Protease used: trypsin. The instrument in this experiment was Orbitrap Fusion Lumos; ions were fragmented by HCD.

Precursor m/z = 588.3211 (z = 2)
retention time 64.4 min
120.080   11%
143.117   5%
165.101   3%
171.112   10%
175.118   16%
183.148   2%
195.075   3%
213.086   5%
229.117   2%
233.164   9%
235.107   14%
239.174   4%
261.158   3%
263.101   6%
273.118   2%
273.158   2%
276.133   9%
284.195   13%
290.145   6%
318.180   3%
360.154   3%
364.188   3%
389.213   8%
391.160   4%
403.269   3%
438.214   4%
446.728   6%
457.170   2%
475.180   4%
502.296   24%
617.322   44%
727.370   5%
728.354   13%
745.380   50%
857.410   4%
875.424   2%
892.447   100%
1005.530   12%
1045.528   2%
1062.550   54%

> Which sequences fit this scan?
IGIFQDLVDR
Confidence in the match: 99%

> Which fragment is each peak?
120.080 (immonium F); 143.117 (a2); 171.112 (b2); 175.118 (y1); 229.117 (int DL); 233.164 (int IF-CO); 261.158 (int IF); 273.118 (y2-NH3); 276.133 (int FQ); 284.195 (b3); 290.145 (y2); 318.180 (int GIF); 364.188 (y6-H2O++); 389.213 (y3); 391.160 (int FQD); 438.214 (y7-NH3++); 446.728 (y7++); 502.296 (y4); 617.322 (y5); 727.370 (y6-H2O); 728.354 (y6-NH3); 745.380 (y6); 875.424 (y7-NH3); 892.447 (y7); 1005.530 (y8); 1045.528 (y9-NH3); 1062.550 (y9)

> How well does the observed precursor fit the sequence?
The calculated m/z equals 588.3246; accordingly, the error equals -5.9 ppm.

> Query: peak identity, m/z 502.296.
Ion y4 is the peak at m/z 502.296: the last 4 residues (LVDR), charge 1+.